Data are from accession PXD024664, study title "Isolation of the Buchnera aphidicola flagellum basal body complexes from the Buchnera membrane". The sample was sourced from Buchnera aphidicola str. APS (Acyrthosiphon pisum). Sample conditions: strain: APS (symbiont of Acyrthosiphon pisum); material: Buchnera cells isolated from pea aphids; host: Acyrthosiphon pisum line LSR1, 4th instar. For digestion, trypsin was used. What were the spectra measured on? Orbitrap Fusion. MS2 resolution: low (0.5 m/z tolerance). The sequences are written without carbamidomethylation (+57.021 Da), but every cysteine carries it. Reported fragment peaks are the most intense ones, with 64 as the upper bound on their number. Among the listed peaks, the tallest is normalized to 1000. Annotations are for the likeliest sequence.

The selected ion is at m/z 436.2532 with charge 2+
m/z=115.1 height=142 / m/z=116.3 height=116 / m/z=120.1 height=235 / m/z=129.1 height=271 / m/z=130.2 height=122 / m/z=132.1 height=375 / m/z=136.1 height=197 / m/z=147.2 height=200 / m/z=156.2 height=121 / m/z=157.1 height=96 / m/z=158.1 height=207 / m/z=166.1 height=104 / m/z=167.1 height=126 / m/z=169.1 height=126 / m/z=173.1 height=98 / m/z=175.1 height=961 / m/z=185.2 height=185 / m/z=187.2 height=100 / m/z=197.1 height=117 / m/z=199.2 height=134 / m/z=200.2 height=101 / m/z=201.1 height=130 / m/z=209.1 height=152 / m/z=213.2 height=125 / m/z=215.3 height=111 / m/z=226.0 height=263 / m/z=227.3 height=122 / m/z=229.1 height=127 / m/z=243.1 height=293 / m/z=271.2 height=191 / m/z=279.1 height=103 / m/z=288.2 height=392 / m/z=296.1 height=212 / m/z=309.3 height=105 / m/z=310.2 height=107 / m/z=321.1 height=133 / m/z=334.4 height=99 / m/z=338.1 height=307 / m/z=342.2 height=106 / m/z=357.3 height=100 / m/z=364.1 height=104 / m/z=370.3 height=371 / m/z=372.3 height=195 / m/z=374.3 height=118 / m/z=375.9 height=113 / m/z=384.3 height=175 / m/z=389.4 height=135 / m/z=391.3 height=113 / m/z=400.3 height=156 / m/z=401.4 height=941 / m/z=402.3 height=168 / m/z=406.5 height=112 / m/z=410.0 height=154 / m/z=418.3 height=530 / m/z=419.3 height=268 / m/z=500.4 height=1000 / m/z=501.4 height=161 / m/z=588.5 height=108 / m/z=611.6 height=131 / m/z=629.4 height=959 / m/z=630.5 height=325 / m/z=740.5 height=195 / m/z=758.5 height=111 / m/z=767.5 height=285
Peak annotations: y1 175.1; b2-NH3 226.0; b2 243.1; y2-NH3 271.2; y2 288.2; y3-NH3 384.3; y3 401.4; y3 isotope 402.3; y4 500.4; y4 isotope 501.4; y5 629.4; y5 isotope 630.5; y6-NH3 740.5
Peptide call: NQEVLIR [99%]
Mods: none; Molecular formula: C37H66N12O12; Calculated monoisotopic mass: 870.4923 Da; Matched intensity: 42%; Bonds covered: 5 of 6; Measured neutral mass: 870.492 Da; Stretches of unproven order: N1-Q2